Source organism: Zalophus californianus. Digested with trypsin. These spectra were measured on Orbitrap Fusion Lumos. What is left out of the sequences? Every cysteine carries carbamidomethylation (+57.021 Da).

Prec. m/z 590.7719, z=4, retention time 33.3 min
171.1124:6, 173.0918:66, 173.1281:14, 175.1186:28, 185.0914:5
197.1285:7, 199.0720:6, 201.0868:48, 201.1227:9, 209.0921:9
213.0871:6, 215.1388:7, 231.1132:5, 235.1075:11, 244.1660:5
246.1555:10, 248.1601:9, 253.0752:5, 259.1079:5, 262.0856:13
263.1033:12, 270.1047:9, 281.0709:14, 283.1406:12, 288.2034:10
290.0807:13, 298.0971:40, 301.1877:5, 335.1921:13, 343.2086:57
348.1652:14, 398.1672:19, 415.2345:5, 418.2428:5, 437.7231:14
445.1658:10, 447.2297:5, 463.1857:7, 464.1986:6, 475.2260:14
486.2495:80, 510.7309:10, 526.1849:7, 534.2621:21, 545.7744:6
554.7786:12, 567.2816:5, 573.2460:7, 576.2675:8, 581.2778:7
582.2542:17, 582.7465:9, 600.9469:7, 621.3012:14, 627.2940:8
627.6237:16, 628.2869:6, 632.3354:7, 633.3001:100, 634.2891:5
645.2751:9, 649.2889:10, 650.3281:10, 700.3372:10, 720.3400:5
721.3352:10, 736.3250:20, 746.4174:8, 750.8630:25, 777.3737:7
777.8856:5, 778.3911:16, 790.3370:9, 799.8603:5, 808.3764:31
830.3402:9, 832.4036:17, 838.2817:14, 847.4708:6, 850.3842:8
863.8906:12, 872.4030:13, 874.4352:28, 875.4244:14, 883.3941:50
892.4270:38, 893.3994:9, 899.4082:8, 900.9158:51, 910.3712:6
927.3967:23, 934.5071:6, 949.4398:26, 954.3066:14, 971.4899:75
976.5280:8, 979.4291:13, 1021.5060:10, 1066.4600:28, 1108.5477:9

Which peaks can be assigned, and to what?
175.12	y(1)
447.23	y(4)
534.26	y(5)
649.29	y(6)
874.44	y(8)
437.72	y(8) 2+
971.49	y(9)
486.25	y(9) 2+
1108.55	y(10)
554.78	y(10) 2+
700.34	y(12) 2+
750.86	y(13) 2+
808.38	y(14) 2+
872.40	y(15) 2+
900.92	y(16) 2+
600.95	y(16) 3+
949.44	y(17) 2+
633.30	y(17) 3+
201.09	b(2)
463.19	b(4)
545.77	y(10)-H2O 2+
799.86	y(14)-NH3 2+
863.89	y(15)-NH3 2+
445.17	b(4)-H2O
173.09	a(2)
185.09	internal-DP-CO
213.09	internal-DP
235.11	internal-FD-CO
263.10	internal-FD
283.14	internal-PGQ
398.17	internal-DPGQ

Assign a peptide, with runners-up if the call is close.
AEFDPGQDTYQHPPKDSSGQR
How sure: 0.99